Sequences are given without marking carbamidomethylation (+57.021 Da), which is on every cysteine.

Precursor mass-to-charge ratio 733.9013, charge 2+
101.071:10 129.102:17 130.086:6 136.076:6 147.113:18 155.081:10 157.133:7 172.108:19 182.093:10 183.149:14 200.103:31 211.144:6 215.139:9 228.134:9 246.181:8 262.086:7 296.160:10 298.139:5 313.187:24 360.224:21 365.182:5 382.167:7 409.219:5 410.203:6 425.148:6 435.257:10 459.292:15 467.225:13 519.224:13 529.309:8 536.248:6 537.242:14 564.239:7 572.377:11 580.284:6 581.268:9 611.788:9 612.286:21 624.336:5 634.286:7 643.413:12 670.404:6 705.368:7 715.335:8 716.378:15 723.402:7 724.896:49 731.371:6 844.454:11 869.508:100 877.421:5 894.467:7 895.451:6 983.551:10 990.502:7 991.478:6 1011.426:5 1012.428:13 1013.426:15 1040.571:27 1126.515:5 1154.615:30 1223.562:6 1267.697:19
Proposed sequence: QALNGNPEALVNVK (confident, 99%)
PTMs: none
Theoretical neutral mass: 1465.7889 Da
Explained intensity: 66%
Bonds covered: 11 of 13
Observed mass: 1465.788 Da
Assignments:
101.071,a1
129.102,y1-H2O
130.086,y1-NH3
147.113,y1
172.108,a2
182.093,b2-H2O
200.103,b2
228.134,internal LN
246.181,y2
296.160,b3-NH3
298.139,internal PEA
313.187,b3
360.224,y3
409.219,b4-H2O
410.203,b4-NH3
435.257,y8(2+)
459.292,y4
467.225,b5-NH3
572.377,y5
580.284,b6-H2O
581.268,b6-NH3
624.336,internal PEALVN
643.413,y6
724.896,prec-H2O(2+)
869.508,y8
877.421,b9-H2O
983.551,y9
990.502,b10-H2O
991.478,b10-NH3
1040.571,y10
1154.615,y11
1267.697,y12

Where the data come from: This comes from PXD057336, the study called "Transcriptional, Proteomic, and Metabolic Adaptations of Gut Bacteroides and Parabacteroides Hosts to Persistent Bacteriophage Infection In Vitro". Cleaved with trypsin. Which instrument and fragmentation? Orbitrap Exploris 480 and HCD.